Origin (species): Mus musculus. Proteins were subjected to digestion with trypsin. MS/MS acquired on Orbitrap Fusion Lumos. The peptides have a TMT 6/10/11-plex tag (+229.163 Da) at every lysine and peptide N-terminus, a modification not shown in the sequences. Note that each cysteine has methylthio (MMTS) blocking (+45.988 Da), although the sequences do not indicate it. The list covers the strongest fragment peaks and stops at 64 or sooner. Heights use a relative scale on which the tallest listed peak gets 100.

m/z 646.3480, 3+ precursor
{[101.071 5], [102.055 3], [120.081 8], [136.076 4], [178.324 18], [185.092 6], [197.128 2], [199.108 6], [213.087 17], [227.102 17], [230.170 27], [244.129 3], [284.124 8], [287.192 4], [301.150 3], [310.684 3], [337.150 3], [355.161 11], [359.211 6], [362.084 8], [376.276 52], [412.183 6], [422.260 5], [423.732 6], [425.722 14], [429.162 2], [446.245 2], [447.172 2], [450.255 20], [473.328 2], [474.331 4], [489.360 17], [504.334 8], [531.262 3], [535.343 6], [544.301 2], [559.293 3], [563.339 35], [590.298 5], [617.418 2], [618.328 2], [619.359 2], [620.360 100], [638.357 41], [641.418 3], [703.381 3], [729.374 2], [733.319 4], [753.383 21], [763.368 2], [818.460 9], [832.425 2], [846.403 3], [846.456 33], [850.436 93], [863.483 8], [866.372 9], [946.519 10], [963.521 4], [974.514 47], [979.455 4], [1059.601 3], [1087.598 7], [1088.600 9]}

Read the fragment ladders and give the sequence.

The precursor is at m/z 646.3480, its charge is 3+, and its neutral mass is 1936.022 Da.

y series (read from the C-terminus; start 19.018, water plus a proton):
y1 376.276: +357.258 = K(+229.16)
y2 489.360: +113.084 = L/I
y3 638.357: +148.997 = C(+45.99)
y4 753.383: +115.026 = D
y5 850.436: +97.053 = P
y6 963.521: +113.085 = L/I
What remains between the final y ion and the whole peptide (MH+)? 973.51 = residues left unassigned

The b-ion series, read from the N-terminus, with a start of 1.007 (one proton):
b1 287.192: +286.185 = G with the terminal +229.16
b2 450.255: +163.063 = Y
b3 563.339: +113.084 = L/I
b4 620.360: +57.021 = G
b6 846.456: +226.096 = tentatively E + P, order unknown
b7 974.514: +128.058 = Q
b8 1087.598: +113.084 = L/I

So far the sequence reads GYLG[226.096]QLPDCLK, with masses in place of the unread parts. Each L may be isoleucine.

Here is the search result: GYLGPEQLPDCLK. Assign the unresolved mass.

PE accounts for the 226.096 gap (calc. 226.095).
Calculated mass 1936.020 Da; observed 1936.022 Da.

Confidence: confident
Fragment assignments: 101.07 immonium Q, 102.06 immonium E, 136.08 immonium Y, 185.09 internal PD-CO, 199.11 internal PE-CO, 213.09 internal PD, 227.10 internal PE, 230.17 cleaved tag, 284.12 internal GPE, 287.19 b1, 337.15 internal PEQ-H2O, 355.16 internal PEQ, 362.08 internal PDC, 376.28 y1, 412.18 internal GPEQ, 422.26 a2, 425.72 y5 2+, 450.26 b2, 489.36 y2, 535.34 a3, 563.34 b3, 620.36 b4, 638.36 y3, 753.38 y4, 818.46 a6, 832.43 y5-H2O, 846.46 b6, 850.44 y5, 946.52 a7, 963.52 y6, 974.51 b7, 1059.60 a8, 1087.60 b8, 1088.60 b8 isotope